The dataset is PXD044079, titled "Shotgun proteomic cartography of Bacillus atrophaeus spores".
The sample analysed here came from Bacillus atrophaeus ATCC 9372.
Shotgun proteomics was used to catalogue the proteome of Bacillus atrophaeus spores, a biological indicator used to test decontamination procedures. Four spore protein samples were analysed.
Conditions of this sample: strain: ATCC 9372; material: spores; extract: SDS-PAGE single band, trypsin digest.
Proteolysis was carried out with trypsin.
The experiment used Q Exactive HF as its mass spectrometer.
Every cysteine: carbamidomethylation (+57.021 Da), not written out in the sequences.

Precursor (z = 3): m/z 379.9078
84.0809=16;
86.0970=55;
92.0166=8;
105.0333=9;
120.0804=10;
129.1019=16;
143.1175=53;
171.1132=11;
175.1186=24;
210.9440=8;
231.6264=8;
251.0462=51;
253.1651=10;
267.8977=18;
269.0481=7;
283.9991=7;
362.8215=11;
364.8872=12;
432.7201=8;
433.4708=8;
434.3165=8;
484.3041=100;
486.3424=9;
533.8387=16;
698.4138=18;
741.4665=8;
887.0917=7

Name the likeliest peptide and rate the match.
AVLRPDVVIR
Confidence in the match: firm

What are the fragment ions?
imm. L/I (86.0970); a2 (143.1175); b2 (171.1132); y1 (175.1186); y8(2+) (484.3041); y4 (486.3424); y9(2+) (533.8387); y6 (698.4138)

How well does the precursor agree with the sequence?
The error is -1.2 ppm relative to the theoretical m/z of 379.9083.

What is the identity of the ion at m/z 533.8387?
m/z: 533.8387 | Ion: y9(2+) | Description: the last 9 residues (VLRPDVVIR), charge 2+

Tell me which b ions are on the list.
b2.

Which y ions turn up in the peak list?
y1, y4, y6, y8 and y9.